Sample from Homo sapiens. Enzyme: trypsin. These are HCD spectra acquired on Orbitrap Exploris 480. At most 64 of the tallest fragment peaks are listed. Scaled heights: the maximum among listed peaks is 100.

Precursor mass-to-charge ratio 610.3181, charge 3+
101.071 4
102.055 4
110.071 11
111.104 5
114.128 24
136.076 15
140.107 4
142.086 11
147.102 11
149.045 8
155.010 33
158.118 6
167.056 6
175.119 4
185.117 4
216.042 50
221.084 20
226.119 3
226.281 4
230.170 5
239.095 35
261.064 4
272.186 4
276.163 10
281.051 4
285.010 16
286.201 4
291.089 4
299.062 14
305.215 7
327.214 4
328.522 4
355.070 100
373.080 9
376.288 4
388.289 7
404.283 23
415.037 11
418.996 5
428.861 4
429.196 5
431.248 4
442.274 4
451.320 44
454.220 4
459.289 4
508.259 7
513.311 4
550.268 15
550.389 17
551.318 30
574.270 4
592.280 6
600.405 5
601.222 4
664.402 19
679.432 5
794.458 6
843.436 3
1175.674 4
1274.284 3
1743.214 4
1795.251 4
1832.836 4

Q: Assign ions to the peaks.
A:
451.320	y1
550.389	y2
679.432	y3
794.458	y4
404.283	b1
551.318	b2
664.402	b3
574.270	y6-H2O(2+)
600.405	b3-CH4SO
843.436	b4-CH4SO
376.288	a1
101.071	immonium Q
102.055	immonium E
136.076	immonium Y
216.042	immonium Y(ph)
305.215	whole tag

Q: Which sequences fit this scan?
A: {"[+304.2071]-VM[+15.9949]IY[+79.9663]QDEVK[+304.2071]": "99%"}

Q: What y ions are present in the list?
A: y1, y2, y3 and y4.

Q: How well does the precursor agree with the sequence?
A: Using the theoretical m/z of 610.3186, one obtains an error of -0.8 ppm.

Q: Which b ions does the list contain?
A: b1, b2 and b3.

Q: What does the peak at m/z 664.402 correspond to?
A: What appears at m/z 664.402 is b3, namely the first 3 residues (VMI), charge 1+.